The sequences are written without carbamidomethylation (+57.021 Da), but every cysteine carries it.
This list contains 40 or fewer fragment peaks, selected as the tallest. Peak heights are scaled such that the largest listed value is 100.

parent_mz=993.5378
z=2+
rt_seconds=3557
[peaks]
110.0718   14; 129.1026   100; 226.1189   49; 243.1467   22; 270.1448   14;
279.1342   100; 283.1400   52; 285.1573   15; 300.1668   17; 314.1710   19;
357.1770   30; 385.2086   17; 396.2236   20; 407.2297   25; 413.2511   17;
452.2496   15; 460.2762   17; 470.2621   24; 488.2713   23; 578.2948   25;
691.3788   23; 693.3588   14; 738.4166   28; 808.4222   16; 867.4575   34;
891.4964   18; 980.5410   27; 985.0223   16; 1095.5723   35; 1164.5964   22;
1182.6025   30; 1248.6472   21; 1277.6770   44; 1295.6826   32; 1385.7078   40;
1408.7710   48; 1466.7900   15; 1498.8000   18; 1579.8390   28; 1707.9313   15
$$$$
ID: LSSSIIHEIDSILGNKPY
Conf.: 0.99
Mods: none | Molecular formula: C89H144N22O29 | Error: +7.1 ppm | From protein: Voltage-gated potassium channel subunit beta-2 (KCNAB2, Q13303) | Location: 343-360 | Protein's organism: Homo sapiens | Precursor neutral mass: 1985.061 Da
Peak annotations:
110.07  immonium H
243.15  int(NK)
270.14  b3-H2O
279.13  y2
285.16  int(LGN)
300.17  int(GNK)
357.18  b4-H2O
407.23  y3
413.25  int(LGNK)
460.28  a5
470.26  b5-H2O
488.27  b5
578.29  y5
691.38  y6
693.36  y12^2
738.42  b7
867.46  b8
891.50  y8
980.54  b9
985.02  precursor-NH3^2
1095.57  b10
1164.60  b11-H2O
1182.60  b11
1248.65  y11
1277.68  b12-H2O
1295.68  b12
1385.71  y12
1408.77  b13
1498.80  y13
1579.84  b15
1707.93  b16

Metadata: In terms of species, the sample is from Homo sapiens. Fragmentation technique: HCD.